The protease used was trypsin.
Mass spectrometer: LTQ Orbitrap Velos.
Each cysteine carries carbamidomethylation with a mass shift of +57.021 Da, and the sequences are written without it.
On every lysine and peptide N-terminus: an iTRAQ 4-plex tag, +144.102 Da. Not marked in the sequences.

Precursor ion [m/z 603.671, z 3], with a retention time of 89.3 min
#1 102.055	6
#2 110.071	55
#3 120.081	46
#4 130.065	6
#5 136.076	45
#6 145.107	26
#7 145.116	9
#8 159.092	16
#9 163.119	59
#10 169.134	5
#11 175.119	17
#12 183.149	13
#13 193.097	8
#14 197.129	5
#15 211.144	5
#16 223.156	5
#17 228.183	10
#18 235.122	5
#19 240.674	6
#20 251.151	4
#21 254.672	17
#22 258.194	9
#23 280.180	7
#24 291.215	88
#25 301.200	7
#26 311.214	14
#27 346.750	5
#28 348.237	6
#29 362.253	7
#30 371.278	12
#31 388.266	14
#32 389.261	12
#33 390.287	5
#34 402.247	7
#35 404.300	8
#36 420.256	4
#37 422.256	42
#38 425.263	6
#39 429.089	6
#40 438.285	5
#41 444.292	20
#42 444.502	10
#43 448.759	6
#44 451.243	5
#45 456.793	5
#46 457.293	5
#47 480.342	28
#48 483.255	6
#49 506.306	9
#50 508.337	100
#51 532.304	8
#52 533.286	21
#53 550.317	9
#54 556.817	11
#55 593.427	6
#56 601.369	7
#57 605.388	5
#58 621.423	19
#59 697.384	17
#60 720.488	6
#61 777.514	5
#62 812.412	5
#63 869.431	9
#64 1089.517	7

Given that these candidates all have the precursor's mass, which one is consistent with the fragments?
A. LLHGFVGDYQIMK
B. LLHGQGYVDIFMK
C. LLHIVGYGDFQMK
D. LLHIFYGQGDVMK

C

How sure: almost certain, 99%
Peaks accounted for:
110.071  imm. H
120.081  imm. F
136.076  imm. Y
223.156  int. LH-CO
251.151  int. LH
254.672  b3^2+
258.194  b1
291.215  y1
311.214  b4^2+
371.278  b2
389.261  b6^2+
422.256  y2
480.342  a3
508.337  b3
532.304  y3-H2O
533.286  y3-NH3
550.317  y3
556.817  b9^2+
593.427  a4
621.423  b4
697.384  y4
720.488  b5
777.514  b6
812.412  y5
869.431  y6
1089.517  y8